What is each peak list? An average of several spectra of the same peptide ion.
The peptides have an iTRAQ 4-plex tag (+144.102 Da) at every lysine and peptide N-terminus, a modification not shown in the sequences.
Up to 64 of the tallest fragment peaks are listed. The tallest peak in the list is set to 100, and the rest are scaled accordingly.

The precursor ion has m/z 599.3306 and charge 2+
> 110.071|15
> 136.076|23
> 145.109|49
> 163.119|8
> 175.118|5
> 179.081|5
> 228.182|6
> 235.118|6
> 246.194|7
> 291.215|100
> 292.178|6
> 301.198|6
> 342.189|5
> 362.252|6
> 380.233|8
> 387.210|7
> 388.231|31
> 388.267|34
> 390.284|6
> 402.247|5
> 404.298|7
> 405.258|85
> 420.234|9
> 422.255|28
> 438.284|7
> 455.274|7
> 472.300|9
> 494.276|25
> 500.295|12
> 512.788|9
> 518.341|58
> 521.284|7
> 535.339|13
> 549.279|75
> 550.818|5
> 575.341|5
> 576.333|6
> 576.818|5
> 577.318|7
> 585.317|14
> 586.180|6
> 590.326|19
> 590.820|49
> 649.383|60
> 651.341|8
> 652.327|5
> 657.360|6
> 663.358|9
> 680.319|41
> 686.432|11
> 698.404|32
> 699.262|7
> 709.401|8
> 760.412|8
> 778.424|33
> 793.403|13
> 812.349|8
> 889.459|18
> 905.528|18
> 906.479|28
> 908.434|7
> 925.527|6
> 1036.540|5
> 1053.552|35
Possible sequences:
1. FQEMINK	99%
Molecular formula: C48[13C]6H88N12[15N]2O14S
Calculated monoisotopic mass: 1196.6467 Da
Matched intensity: 58%
Bond coverage: 6 of 6
Peak annotations: whole tag = 145.109, y(1) = 291.215, b(1) = 292.178, y(2)-NH3 = 388.231, y(2) = 405.258, b(2) = 420.234, y(3) = 518.341, a(3) = 521.284, b(3) = 549.279, parent-H2O 2+ = 590.326, parent-NH3 2+ = 590.820, y(4) = 649.383, a(4) = 652.327, b(4) = 680.319, y(5)-H2O = 760.412, y(5) = 778.424, b(5) = 793.403, y(6) = 906.479

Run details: The sample analysed here came from Plasmodium falciparum. Fragmentation = HCD.